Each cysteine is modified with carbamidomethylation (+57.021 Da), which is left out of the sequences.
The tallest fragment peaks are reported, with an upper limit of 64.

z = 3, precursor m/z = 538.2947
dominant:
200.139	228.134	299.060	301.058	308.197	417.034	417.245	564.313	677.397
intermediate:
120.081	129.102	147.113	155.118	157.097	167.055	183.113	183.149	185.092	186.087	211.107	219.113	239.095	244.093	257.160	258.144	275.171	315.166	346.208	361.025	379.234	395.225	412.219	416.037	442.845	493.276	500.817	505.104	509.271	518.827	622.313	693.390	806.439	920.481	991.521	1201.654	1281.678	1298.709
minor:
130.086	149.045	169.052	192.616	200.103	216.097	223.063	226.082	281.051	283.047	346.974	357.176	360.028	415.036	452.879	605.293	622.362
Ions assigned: 147.113 [y1], 275.171 [y2], 346.208 [y3], 417.245 [y4], 564.313 [y5], 677.397 [y6], 806.439 [y7], 920.481 [y8], 991.521 [y9], 1201.654 [y11], 1298.709 [y12], 228.134 [b2], 315.166 [b3], 412.219 [b4], 509.271 [b5], 693.390 [b7], 129.102 [y1-H2O], 130.086 [y1-NH3], 257.160 [y2-H2O], 258.144 [y2-NH3], 1281.678 [y12-NH3], 211.107 [b2-NH3], 200.139 [a2], 157.097 [int SP-CO], 185.092 [int SP], 186.087 [int AN], 200.103 [int AQ], 216.097 [int NE-CO], 219.113 [int FA], 226.082 [int NE-H2O], 244.093 [int NE], 308.197 [int PPI], 357.176 [int NEL], 379.234 [int PPIA], 395.225 [int LSPP], 493.276 [int PPIAN], 120.081 [imm. F]
Putative IDs:
* NLSPPIANELFAAQK	99%
Mods: none | Chemical formula: C73H117N19O22 | Intensity explained: 62% | Order not shown by the fragments: N1-L2

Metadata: This sample is of Nitrososphaera viennensis EN76 origin. Conditions of this sample: strain: EN76; material: membrane fraction; medium: freshwater medium with ammonium chloride and pyruvate; setting: continuous bioreactor culture; extract: n-dodecyl-beta-D-maltoside solubilised membrane proteins, gel bands. For digestion, trypsin was used. The instrument was Q Exactive HF. The software merged each recognised isotope cluster into one peak at charge 1.